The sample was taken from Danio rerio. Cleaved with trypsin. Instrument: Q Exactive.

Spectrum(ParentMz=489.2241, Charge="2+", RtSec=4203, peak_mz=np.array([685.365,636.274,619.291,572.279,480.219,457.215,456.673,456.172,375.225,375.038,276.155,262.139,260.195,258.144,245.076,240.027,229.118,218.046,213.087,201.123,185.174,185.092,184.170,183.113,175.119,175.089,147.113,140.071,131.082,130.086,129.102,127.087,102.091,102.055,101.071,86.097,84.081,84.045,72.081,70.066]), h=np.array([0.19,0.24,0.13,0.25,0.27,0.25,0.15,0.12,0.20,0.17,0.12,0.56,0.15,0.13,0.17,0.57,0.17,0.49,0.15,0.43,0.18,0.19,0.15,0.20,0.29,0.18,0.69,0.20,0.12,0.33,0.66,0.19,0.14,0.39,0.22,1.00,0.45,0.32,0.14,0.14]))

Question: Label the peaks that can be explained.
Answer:
86.097: imm(L/I)
147.113: y1
129.102: y1-H2O
262.139: y2
84.081: imm(K-NH3)
102.055: imm(E)
130.086: y1-NH3
84.045: imm(E-H2O)
480.219: precursor-H2O(2+)
101.071: a1
375.225: y3
213.087: b2-NH3
619.291: y5
456.172: b4-H2O

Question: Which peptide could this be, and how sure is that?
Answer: QTEDELDK (very strong, 99%)

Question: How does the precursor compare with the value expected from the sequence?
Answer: Theoretical m/z 489.2247; mass error -1.3 ppm.

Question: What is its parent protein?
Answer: Tropomyosin alpha-1 chain (tpm4a, Q5U3J6), residues 52 to 59.